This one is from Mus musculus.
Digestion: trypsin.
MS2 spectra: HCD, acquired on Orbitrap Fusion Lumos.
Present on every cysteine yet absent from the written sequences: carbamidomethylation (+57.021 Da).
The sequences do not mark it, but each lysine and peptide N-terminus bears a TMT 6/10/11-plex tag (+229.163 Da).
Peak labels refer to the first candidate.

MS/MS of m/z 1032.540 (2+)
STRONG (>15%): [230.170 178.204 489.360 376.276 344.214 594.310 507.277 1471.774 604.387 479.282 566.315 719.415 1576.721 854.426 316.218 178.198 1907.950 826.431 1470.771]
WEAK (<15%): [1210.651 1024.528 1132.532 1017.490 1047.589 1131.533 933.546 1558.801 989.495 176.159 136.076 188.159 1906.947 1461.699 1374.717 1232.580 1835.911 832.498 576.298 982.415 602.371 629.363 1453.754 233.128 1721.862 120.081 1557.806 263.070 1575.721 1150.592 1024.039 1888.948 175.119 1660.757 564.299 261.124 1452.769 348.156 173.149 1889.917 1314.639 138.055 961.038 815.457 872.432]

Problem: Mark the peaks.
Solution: [(376.276, "y1 +K"), (489.360, "y2 +L"), (604.387, "y3 +D"), (719.415, "y4 +D"), (832.498, "y5 +I"), (933.546, "y6 +T"), (1047.589, "y7 +N"), (1210.651, "y8 +Y"), (1470.771, "y10 +PY"), (1557.806, "y11 +S"), (344.214, "b1 +N"), (507.277, "b2 +Y"), (594.310, "b3 +S"), (854.426, "b5 +PY"), (1017.490, "b6 +Y"), (1131.533, "b7 +N"), (1232.580, "b8 +T"), (1575.721, "b11 +IDD"), (1452.769, "y10-H2O"), (1453.754, "y10-NH3"), (576.298, "b3-H2O"), (316.218, "a1"), (479.282, "a2"), (566.315, "a3"), (826.431, "a5"), (989.495, "a6"), (233.128, "internal-PY-CO"), (261.124, "internal-PY"), (348.156, "internal-YSP"), (136.076, "imm Y"), (230.170, "cleaved tag"), (1132.532, "b7 isotope")]

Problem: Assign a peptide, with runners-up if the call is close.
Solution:
1. NYSPYYNTIDDLK	0.99

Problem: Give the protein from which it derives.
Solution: Keratin, type I cytoskeletal 9 (KRT9, P35527, Homo sapiens), residues 200 to 212.

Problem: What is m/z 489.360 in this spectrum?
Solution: The ion y2 gives the peak at m/z 489.360; it corresponds to the last 2 residues (LK), charge 1+.